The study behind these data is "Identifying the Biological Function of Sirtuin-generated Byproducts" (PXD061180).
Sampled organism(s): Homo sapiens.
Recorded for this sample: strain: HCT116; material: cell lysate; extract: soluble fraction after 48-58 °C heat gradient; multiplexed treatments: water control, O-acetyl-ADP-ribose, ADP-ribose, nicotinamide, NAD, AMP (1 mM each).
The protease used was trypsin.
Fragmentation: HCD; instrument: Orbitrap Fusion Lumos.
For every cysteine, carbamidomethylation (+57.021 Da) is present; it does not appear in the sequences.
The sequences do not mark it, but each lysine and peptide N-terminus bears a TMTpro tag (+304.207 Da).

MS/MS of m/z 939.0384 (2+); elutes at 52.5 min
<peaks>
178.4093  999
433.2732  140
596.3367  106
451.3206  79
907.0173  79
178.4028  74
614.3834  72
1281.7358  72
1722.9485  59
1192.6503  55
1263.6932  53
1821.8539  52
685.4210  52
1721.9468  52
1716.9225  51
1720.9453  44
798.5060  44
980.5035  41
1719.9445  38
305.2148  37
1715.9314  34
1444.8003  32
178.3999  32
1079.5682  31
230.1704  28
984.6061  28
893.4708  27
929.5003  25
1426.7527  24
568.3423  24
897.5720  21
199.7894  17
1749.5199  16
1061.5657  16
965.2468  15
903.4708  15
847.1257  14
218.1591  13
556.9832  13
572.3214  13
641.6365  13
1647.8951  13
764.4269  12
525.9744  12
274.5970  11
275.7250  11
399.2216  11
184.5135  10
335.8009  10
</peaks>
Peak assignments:
| m/z | ion |
|---|---|
| 451.3206 | y(1) +K |
| 614.3834 | y(2) +Y |
| 685.4210 | y(3) +A |
| 798.5060 | y(4) +L |
| 897.5720 | y(5) +V |
| 984.6061 | y(6) +S |
| 1281.7358 | y(9) +PAE |
| 1444.8003 | y(10) +Y |
| 433.2732 | b(1) +Q |
| 596.3367 | b(2) +Y |
| 764.4269 | b(4) +PA |
| 893.4708 | b(5) +E |
| 980.5035 | b(6) +S |
| 1079.5682 | b(7) +V |
| 1192.6503 | b(8) +L |
| 1263.6932 | b(9) +A |
| 1426.7527 | b(10) +Y |
| 1061.5657 | b(7)-H2O |
| 568.3423 | a(2) |
| 305.2148 | cleaved tag |
Sequence: QYPAESVLAYK
Certainty: 0.99
Alternative assignments: n/a
Mods: only the fixed ones | Theoretical neutral mass: 1876.0591 Da | Precursor mass error: +1.7 ppm | Share of listed intensity explained: 35% | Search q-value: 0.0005 | Source protein: NAD(P)H dehydrogenase [quinone] 1 (NQO1, P15559) | Position in protein: 67-77 | Taxon: Homo sapiens | Observed mass: 1876.062 Da | Peptide ends: one end was not made by the enzyme | Stretches of unproven order: P3-A4